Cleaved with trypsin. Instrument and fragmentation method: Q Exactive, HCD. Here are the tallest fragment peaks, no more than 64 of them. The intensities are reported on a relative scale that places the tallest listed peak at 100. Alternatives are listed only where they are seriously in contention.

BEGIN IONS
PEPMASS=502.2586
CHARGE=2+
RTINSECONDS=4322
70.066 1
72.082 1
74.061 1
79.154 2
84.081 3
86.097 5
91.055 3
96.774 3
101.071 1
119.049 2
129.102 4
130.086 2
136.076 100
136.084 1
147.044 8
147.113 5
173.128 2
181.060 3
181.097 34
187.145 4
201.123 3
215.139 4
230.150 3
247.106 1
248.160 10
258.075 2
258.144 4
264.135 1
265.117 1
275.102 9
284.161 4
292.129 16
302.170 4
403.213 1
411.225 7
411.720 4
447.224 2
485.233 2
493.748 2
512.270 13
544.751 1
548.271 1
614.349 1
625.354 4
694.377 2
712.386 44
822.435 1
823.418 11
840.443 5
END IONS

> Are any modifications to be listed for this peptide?
No.

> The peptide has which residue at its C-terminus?
K (lysine).

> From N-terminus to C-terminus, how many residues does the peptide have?
8 amino acid residues.

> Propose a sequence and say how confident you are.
{"YQSITYTK": "99%"}

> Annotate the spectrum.
74.061	immonium T
84.081	immonium K-NH3
86.097	immonium L/I
101.071	immonium Q
129.102	y1-H2O
130.086	y1-NH3
136.076	immonium Y
147.113	y1
173.128	internal SI-CO
187.145	internal IT-CO
201.123	internal SI
215.139	internal IT
230.150	y2-H2O
247.106	internal TY-H2O
248.160	y2
264.135	a2
265.117	internal TY
275.102	b2-NH3
284.161	internal SIT-H2O
292.129	b2
302.170	internal SIT
411.225	y3
411.720	y7-H2O++
493.748	parent-NH3++
512.270	y4
625.354	y5
694.377	y6-H2O
712.386	y6
822.435	y7-H2O
823.418	y7-NH3
840.443	y7

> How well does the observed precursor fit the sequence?
The error is +0.4 ppm relative to the theoretical m/z of 502.2584.

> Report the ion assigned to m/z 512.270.
The annotation at m/z 512.270 is y4, which stands for the last 4 residues (TYTK), charge 1+.